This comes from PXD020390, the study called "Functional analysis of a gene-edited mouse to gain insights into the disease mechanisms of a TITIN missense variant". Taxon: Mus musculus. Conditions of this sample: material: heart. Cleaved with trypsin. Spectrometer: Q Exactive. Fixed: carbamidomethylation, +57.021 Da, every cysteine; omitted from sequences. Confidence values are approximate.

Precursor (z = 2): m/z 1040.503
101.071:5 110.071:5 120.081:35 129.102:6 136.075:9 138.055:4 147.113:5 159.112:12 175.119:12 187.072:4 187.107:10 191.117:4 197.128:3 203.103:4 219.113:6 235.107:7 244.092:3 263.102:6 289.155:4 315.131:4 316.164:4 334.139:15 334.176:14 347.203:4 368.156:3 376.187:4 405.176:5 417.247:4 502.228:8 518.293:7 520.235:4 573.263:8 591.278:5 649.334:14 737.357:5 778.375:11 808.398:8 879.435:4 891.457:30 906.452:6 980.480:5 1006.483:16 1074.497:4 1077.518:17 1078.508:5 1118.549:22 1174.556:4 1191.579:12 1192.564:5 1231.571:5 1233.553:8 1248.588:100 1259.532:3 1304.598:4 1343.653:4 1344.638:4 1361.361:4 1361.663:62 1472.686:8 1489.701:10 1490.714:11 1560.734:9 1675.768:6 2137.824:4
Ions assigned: Q immonium 101.071; F immonium 120.081; a2 159.112; y1 175.119; int(AD) 187.072; b2 187.107; int(FA-CO) 191.117; int(FA) 219.113; int(DAQ) 315.131; b3-H2O 316.164; int(FAD) 334.139; b3 334.176; int(FADA) 405.176; y3 417.247; b5-H2O 502.228; y4 518.293; b5 520.235; b6-H2O 573.263; b6 591.278; y5 649.334; y6 778.375; y7 891.457; y8 1006.483; y9 1077.518; y10-NH3 1174.556; y10 1191.579; y11-NH3 1231.571; y11 1248.588; y12-H2O 1343.653; y12-NH3 1344.638; y12 1361.663; y13-NH3 1472.686; y15 1675.768
Plausible peptides:
* SVFADAQLGNADIEMTLER, 0.99
Modified residues: none
Formula: C88H142N24O32S
Theoretical neutral mass: 2078.9943 Da
Protein match: Plakophilin-2 (Pkp2, Q9CQ73)
Residues the ladder does not order: S1-V2, L17-E18